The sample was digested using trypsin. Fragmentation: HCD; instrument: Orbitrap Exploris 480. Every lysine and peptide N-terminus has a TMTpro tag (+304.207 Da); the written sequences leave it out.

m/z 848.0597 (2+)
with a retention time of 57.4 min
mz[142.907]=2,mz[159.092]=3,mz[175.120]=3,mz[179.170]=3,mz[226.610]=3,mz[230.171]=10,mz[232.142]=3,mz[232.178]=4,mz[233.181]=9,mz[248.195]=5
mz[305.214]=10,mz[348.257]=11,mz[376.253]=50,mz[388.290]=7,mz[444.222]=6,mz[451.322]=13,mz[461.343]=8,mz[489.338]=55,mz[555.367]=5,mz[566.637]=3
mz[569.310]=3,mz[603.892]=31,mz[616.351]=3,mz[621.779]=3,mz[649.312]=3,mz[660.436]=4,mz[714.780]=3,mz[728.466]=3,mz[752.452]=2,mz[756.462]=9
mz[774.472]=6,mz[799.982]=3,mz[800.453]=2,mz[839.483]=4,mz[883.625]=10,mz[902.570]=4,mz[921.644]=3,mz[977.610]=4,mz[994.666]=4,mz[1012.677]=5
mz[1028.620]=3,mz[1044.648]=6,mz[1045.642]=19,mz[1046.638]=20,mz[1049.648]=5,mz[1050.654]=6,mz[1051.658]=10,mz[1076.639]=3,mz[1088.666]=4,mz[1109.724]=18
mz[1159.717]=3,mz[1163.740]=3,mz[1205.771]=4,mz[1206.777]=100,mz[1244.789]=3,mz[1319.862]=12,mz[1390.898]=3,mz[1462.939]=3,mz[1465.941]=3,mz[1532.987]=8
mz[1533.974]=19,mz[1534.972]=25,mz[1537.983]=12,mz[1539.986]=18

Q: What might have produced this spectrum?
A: ALPPEKK
Match confidence: 99%
Also possible: -

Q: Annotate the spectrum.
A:
1206.777	y5
489.338	b2
376.253	b1
603.892	y5^2+
1109.724	y4
451.322	y1
1319.862	y6
348.257	a1
305.214	intact tag
883.625	y2
756.462	internal-PPEK
461.343	a2
555.367	y4^2+
1012.677	y3
660.436	y6^2+
994.666	y3-H2O
1244.789	b6

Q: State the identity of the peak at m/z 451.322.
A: m/z 451.322: y1, the last residue (K), charge 1+.

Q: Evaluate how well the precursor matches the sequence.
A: The error is +8.0 ppm relative to the theoretical m/z of 848.0529.

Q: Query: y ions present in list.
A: y1, y2, y3, y4, y5 and y6.

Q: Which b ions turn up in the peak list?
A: b1, b2 and b6.